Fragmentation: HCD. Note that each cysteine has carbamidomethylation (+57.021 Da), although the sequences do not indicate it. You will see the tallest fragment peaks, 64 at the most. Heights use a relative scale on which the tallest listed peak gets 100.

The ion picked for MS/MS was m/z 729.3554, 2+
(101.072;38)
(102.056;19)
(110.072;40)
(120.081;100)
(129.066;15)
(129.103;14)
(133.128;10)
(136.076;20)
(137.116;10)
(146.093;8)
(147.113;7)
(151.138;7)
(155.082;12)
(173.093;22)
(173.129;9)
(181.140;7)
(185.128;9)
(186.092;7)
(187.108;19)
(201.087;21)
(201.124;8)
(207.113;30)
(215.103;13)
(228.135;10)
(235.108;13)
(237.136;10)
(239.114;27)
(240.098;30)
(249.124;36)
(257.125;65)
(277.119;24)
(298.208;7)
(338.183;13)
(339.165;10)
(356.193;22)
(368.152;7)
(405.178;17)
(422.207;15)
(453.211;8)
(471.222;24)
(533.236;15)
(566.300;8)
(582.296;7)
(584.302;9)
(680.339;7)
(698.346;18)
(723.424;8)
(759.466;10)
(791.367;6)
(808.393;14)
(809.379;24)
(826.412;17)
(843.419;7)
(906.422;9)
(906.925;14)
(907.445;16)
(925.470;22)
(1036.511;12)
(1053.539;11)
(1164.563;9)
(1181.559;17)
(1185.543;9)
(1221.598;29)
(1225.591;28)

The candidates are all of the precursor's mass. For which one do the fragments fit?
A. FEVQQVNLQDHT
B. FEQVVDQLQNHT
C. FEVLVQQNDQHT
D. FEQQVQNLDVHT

D - FEQQVQNLDVHT.

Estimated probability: 99%
Fragment annotation:
101.072 → imm Q
102.056 → y1-18
110.072 → imm H
120.081 → imm F
187.108 → int(DV-28)
215.103 → int(DV)
228.135 → int(QV)
237.136 → int(VH)
239.114 → y2-18
249.124 → a2
257.125 → y2
277.119 → b2
338.183 → y3-18
356.193 → y3
405.178 → b3
453.211 → y4-18
471.222 → y4
533.236 → b4
566.300 → y5-18
582.296 → y10-18^2+
584.302 → y5
680.339 → y6-18
698.346 → y6
808.393 → y7-18
809.379 → y7-17
826.412 → y7
925.470 → y8
1036.511 → y9-17
1053.539 → y9
1164.563 → y10-17